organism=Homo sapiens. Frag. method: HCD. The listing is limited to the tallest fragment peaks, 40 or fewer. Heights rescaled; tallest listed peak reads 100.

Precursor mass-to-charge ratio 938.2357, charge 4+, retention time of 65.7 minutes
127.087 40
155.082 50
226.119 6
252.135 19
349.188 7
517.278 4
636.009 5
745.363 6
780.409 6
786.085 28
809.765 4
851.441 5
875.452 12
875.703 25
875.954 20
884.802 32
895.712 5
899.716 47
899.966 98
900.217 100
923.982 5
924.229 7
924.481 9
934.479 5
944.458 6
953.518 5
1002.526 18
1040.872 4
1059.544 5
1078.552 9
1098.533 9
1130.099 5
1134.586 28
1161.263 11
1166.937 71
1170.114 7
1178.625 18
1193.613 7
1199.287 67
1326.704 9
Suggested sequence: GPPPPAGGNPQQPQAPPAGQPQGPPRPPQGGRPSRPPQ
Estimated confidence: very likely, 90%
Modified residues: none | Chemical formula: C163H253N55O48 | Precursor mass error: +2.4 ppm | Order taken from the database: P5-A6, G8-N9, P10-Q12, P13-Q14, P17-Q20, P21-Q38
Interpreted peaks: [(127.087, "a_2"), (155.082, "b_2"), (226.119, "y_2-H2O"), (252.135, "b_3"), (349.188, "b_4"), (517.278, "b_6"), (636.009, "y_18+++"), (745.363, "b_9"), (786.085, "y_23+++"), (809.765, "y_24+++"), (875.452, "y_35++++"), (875.703, "y_35++++ M+1"), (875.954, "y_35++++ M+2"), (884.802, "y_26+++"), (899.716, "y_36++++"), (899.966, "y_36++++ M+1"), (900.217, "y_36++++ M+2"), (923.982, "y_37++++"), (924.229, "y_37++++ M+1"), (924.481, "y_37++++ M+2"), (934.479, "y_9-NH3"), (953.518, "y_18++"), (1002.526, "y_29+++"), (1059.544, "y_31+++"), (1078.552, "y_32+++"), (1098.533, "b_12"), (1130.099, "y_22++"), (1134.586, "y_34+++"), (1166.937, "y_35+++"), (1170.114, "y_23-NH3++"), (1178.625, "y_23++"), (1199.287, "y_36+++"), (1326.704, "y_26++")]